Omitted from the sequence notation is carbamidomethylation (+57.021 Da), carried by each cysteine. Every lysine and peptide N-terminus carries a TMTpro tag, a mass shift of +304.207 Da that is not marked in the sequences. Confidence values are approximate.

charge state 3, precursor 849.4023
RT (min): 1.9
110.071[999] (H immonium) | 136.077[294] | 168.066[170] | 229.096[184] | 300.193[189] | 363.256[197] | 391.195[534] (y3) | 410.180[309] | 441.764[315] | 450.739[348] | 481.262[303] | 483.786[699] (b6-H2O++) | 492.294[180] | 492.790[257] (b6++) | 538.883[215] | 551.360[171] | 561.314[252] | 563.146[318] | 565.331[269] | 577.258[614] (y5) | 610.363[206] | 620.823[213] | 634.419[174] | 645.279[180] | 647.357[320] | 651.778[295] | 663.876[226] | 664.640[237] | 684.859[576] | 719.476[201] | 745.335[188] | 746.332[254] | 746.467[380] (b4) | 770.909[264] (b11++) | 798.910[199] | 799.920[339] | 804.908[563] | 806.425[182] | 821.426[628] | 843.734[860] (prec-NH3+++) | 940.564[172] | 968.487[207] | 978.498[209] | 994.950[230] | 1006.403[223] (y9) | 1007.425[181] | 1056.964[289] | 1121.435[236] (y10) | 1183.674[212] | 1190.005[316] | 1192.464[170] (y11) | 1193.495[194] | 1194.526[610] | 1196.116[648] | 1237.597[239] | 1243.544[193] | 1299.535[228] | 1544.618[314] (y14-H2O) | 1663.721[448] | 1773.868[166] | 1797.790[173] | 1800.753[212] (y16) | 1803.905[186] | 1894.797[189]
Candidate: LSLQHTQQNADGQEDGESER
Assignment confidence: 0.90
Other candidates: none
Elemental formula: C96[13C]7H165N31[15N]2O42
Calculated monoisotopic mass: 2545.1965 Da
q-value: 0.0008
Residues whose order the peaks leave open: L1-Q4, H5-T6, Q7-N9, G12-D15, G16-E17, S18-R20

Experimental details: The sample was prepared from Homo sapiens. Peptides were generated by digestion with trypsin. MS/MS on Orbitrap Astral, fragmentation by HCD.